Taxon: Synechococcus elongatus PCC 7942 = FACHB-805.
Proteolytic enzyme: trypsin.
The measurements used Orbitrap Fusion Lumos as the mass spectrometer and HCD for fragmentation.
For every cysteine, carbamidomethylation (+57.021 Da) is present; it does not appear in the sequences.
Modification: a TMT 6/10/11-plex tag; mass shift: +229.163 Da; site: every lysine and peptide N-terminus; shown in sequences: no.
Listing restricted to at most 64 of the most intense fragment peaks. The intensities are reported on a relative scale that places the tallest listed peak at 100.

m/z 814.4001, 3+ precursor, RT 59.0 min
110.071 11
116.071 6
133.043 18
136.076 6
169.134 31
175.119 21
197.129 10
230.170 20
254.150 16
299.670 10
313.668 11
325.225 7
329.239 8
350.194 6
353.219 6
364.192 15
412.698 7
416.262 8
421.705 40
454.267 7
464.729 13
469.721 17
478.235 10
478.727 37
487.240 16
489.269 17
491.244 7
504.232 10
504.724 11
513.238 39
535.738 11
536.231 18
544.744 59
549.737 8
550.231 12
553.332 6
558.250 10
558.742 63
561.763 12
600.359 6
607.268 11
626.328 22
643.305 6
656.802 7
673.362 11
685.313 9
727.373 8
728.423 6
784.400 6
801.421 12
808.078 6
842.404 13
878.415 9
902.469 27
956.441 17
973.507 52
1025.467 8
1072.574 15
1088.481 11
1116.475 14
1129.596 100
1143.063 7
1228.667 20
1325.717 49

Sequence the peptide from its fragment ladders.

The precursor has m/z 814.4001 and charge 3+, which gives a neutral mass of 2440.178 Da.

The y ions, taken from the C-terminus, build up from water plus a proton (19.018):
y1 175.119: +156.101 = R
y3 416.262: +241.143 = a gap consistent with L/I + Q
y5 673.362: +257.100 = a gap consistent with A + W, or C(+57.02) + P, or E + Q
y6 801.421: +128.059 = Q
y7 902.469: +101.048 = T
y8 973.507: +71.038 = A
y9 1072.574: +99.067 = V
y10 1129.596: +57.022 = G
y11 1228.667: +99.071 = V
y12 1325.717: +97.050 = P
The whole peptide (MH+) lies 1115.47 above the last y ion, matching a gap, left open

b series | from N-terminus | start H+ (1.007):
b1 329.239: +328.232 = V with the terminal +229.16
b2 489.269: +160.030 = C(+57.02)
b3 626.328: +137.059 = H
b4 727.373: +101.045 = T
b5 842.404: +115.031 = a gap consistent with D
b6 956.441: +114.037 = N
b7 1116.475: +160.034 = C(+57.02)

Reading, N- to C-terminus: VCHT{115.031}NCPVGVATQ{257.100}{241.143}R (unresolved stretches are given as masses).

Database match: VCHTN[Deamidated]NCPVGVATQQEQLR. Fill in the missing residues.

115.031: N[Deamidated], 115.027 by calculation
257.100: QE, 257.101 by calculation
241.143: QL, 241.143 by calculation
Calculated mass 2440.179 Da; observed 2440.178 Da.

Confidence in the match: 98%
Interpreted peaks: immonium H = 110.07; immonium C(cam) = 133.04; int(PV-CO) = 169.13; y1+ = 175.12; int(PV) = 197.13; cleaved tag = 230.17; int(PVG) = 254.15; b3++ = 313.67; b1+ = 329.24; int(PVGV) = 353.22; b4++ = 364.19; b5-H2O++ = 412.70; y3+ = 416.26; b5++ = 421.71; b6-H2O++ = 469.72; b6++ = 478.73; b2+ = 489.27; b7-H2O++ = 549.74; b7-NH3++ = 550.23; b7++ = 558.74; b8++ = 607.27; b3+ = 626.33; b9++ = 656.80; y5+ = 673.36; b10++ = 685.31; b4+ = 727.37; y6-NH3+ = 784.40; y6+ = 801.42; b5+ = 842.40; y7+ = 902.47; b6+ = 956.44; y8+ = 973.51; y9+ = 1072.57; a7+ = 1088.48; b7+ = 1116.48; y10+ = 1129.60; y11+ = 1228.67; y12+ = 1325.72